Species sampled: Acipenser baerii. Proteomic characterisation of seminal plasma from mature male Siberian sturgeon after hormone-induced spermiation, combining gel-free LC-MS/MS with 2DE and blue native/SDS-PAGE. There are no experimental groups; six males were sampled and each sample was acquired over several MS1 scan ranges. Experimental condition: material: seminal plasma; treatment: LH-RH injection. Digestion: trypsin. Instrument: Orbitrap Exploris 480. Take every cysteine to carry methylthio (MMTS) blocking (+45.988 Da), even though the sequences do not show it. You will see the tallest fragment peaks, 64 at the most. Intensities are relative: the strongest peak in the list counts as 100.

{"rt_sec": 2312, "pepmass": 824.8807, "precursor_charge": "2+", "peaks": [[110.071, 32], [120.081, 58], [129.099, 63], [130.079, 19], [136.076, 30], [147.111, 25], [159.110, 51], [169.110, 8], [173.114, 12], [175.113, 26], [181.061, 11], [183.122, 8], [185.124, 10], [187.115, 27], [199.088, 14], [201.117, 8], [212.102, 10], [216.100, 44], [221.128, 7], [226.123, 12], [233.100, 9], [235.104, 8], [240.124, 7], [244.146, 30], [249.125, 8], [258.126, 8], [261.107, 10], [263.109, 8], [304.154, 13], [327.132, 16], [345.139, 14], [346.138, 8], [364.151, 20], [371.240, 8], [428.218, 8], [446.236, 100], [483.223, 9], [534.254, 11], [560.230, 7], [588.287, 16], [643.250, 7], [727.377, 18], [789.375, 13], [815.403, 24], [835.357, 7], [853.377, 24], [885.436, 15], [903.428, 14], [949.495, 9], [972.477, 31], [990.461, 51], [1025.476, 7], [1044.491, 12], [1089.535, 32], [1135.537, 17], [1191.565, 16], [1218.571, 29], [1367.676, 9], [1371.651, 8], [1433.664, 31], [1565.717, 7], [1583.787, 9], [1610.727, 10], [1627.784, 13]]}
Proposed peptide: SQSQEVSSEVYFMK (confidence 99%)
Calculated mass: 1647.7450 Da
Precursor mass error: +1.1 ppm
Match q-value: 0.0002
Neutral mass: 1647.747 Da
What each peak is: immonium F (120.081), immonium Y (136.076), y1 (147.111), b2 (216.100), SQE-H2O internal (327.132), SQE internal (345.139), b5 (560.230), y4 (588.287), y7 (903.428), y8 (990.461), y9 (1089.535), y10 (1218.571), y12 (1433.664)